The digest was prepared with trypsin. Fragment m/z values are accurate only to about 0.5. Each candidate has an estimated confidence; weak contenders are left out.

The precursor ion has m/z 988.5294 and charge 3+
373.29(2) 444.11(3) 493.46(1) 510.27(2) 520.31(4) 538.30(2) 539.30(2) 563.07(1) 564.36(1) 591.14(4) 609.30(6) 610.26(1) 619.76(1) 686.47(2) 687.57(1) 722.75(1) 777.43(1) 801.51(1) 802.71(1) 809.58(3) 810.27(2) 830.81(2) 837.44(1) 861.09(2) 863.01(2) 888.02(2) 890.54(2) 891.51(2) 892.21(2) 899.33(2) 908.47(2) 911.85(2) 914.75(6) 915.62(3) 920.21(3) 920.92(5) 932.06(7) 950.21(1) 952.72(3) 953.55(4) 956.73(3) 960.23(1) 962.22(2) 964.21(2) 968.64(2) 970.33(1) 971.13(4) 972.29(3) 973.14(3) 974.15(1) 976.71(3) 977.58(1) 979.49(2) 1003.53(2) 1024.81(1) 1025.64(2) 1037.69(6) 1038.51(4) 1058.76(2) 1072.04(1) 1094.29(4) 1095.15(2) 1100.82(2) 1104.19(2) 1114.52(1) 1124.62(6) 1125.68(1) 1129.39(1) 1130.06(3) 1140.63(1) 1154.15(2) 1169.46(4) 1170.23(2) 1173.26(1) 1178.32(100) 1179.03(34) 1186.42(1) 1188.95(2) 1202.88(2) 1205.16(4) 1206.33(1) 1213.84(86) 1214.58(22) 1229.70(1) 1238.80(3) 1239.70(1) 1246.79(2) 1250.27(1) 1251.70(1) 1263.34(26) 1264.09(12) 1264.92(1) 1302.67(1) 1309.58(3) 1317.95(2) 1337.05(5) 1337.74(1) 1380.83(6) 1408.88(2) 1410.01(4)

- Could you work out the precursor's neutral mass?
  2962.566 Da [(m/z − 1.00728) × 3].

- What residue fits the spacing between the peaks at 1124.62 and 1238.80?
  The distance between the peaks is 114.18, which fits the residue mass of asparagine (N), 114.04.

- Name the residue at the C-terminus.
  That is lysine (K).

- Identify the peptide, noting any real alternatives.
  GFSFVAPALLGEDNHVANPILDNQIALK, secure

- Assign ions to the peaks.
  686.47 = y6, 1124.62 = y10, 1238.80 = y11, 952.72 = y17(2+), 1037.69 = y19(2+), 1094.29 = y20(2+), 1178.32 = y22(2+), 1213.84 = y23(2+), 1263.34 = y24(2+), 538.30 = b5, 609.30 = b6, 520.31 = b5-H2O, 610.26 = b6+i, 687.57 = y6+i, 1125.68 = y10+i, 1239.70 = y11+i